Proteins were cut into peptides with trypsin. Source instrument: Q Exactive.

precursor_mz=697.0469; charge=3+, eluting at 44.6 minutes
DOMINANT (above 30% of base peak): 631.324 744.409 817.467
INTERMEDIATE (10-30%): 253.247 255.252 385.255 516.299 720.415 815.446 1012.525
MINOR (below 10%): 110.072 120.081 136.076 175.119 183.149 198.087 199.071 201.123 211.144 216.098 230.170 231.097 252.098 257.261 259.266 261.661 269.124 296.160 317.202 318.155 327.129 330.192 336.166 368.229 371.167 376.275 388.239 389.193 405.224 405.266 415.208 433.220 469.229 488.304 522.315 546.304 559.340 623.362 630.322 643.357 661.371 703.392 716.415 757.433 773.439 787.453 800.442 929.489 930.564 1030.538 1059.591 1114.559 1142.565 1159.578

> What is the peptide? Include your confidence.
[+229.1629]-SAQDIANTELPPTHPIR 99%

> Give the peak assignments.
110.07: immonium H
175.12: y1
183.15: int(LP-28)
198.09: int(NT-18)
211.14: int(LP)
216.10: int(NT)
230.17: whole tag
231.10: int(TE)
261.66: y4(2+)
296.16: int(PPT)
317.20: b1
318.16: int(PTH-18)
336.17: int(PTH)
368.23: y3-17
385.26: y3
388.24: b2
433.22: int(PPTH)
488.30: a3
516.30: b3
522.32: y4
546.30: int(PTHPI)
623.36: y5
631.32: b4
643.36: int(PPTHPI)
703.39: y6-17
716.42: a5
720.42: y6
744.41: b5
787.45: a6
800.44: y7-17
815.45: b6
817.47: y7
929.49: b7
1012.53: b8-18
1030.54: b8
1059.59: y9
1159.58: b9

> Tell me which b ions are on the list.
b1, b2, b3, b4, b5, b6, b7, b8 and b9.

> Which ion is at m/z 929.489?
It is b7 at m/z 929.489: the first 7 residues (SAQDIAN), charge 1+.